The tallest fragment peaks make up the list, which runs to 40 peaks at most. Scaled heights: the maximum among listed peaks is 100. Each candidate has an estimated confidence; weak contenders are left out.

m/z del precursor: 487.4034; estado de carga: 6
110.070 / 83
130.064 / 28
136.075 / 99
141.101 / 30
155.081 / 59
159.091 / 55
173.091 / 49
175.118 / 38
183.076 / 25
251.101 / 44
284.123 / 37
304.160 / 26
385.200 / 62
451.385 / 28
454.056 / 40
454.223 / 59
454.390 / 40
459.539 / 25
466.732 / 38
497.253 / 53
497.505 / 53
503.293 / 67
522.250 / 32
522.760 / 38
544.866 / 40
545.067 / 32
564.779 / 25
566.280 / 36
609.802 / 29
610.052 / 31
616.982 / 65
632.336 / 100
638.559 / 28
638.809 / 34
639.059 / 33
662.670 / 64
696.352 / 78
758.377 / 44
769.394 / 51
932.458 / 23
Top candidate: EAPADYWTHAYRDVLAQYHEAKER, probability 90%
Error: +1.1 ppm
Share of listed intensity explained: 67%
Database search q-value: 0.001
Fragment assignments: {"110.070": "Imm-H", "136.075": "Imm-Y", "159.091": "Imm-W", "173.091": "a2", "175.118": "y1", "183.076": "b2-H2O", "284.123": "internal PAD", "304.160": "y2", "385.200": "y6²⁺", "454.056": "y22⁶⁺", "454.223": "y22⁶⁺+i", "454.390": "y22⁶⁺+2i", "466.732": "y7²⁺", "503.293": "y4", "522.250": "y8-NH3²⁺", "566.280": "y9²⁺", "616.982": "y15³⁺", "632.336": "y5", "662.670": "y16³⁺", "696.352": "y17³⁺", "758.377": "y18³⁺", "769.394": "y6", "932.458": "y7"}

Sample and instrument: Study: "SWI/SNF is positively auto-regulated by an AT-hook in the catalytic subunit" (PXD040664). Source organism: Saccharomyces cerevisiae. Recorded for this sample: material: purified SWI/SNF complex bound to nucleosomes; treatment: BS3 crosslinking; dose: 115 uM BS3; time: 2 h crosslinking. Protease: trypsin. Note that the data were acquired on LTQ Orbitrap Elite with HCD fragmentation.